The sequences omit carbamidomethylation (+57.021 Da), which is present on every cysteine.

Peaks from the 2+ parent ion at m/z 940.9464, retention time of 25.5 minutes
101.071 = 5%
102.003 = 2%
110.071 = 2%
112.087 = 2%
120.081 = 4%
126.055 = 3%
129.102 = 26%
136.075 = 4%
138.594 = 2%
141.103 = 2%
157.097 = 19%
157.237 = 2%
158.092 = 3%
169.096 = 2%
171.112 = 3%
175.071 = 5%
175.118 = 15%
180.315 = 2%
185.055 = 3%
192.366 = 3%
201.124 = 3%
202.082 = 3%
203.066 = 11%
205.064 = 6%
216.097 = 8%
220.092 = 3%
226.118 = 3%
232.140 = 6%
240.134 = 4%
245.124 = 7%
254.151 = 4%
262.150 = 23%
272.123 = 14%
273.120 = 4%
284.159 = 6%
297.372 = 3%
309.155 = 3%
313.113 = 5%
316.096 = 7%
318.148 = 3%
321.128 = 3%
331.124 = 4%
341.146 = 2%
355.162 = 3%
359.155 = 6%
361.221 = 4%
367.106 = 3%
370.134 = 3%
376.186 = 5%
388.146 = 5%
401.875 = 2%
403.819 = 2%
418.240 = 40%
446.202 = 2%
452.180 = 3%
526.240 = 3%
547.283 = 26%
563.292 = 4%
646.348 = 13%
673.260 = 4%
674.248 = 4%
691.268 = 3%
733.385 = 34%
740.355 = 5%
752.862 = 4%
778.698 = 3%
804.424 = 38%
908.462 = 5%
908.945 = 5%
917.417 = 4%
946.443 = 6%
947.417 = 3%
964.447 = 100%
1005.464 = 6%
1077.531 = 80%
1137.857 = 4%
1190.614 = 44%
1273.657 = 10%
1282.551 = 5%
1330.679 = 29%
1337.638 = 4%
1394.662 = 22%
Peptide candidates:
- GVDSQGM[Oxidation]LLCASVEGVSR (0.99)
Calculated monoisotopic mass: 1879.8768 Da
Precursor error: +0.8 ppm
Explained intensity: 83%
Backbone bonds with an ion: 16 of 17
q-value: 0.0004
Protein match: Tyrosine--tRNA ligase, cytoplasmic (Yars1, Q91WQ3)
Order not fixed by the main ion series: G1-V2
Fragment assignments: 964.45: y9; 1077.53: y10; 1190.61: y11; 418.24: y4; 804.42: y8; 733.39: y7; 1330.68: y13-CH4SO; 547.28: y5; 129.10: a2; 262.15: y2; 1394.66: y13; 157.10: b2; 175.12: y1; 272.12: b3; 646.35: y6; 203.07: int. DS; 1273.66: y12-CH4SO; 216.10: int. SQ; 245.12: y2-NH3; 359.16: b4; 205.06: int. GM[Oxidation]; 946.44: y9-H2O; 175.07: int. DS-CO; 101.07: Imm-Q; 388.15: int. DSQG; 313.11: int. DSQ-H2O; 740.36: b8-CH4SO; 908.95: p-CH4SO++; 674.25: b7-NH3; 361.22: y3; 752.86: y14-H2O++; 273.12: int. SQG; 673.26: b7-H2O; 1337.64: y12; 331.12: int. DSQ; 947.42: y9-NH3; 185.06: int. DS-H2O; 691.27: b7; 158.09: y1-NH3; 318.15: int. GM[Oxidation]L; 446.20: int. QGM[Oxidation]L; 341.15: b4-H2O; 112.09: Imm-R-NH3

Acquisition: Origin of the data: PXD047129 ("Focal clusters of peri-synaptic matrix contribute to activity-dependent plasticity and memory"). Organism of origin: Mus musculus. Digestion: trypsin. Acquisition was done on Q Exactive HF.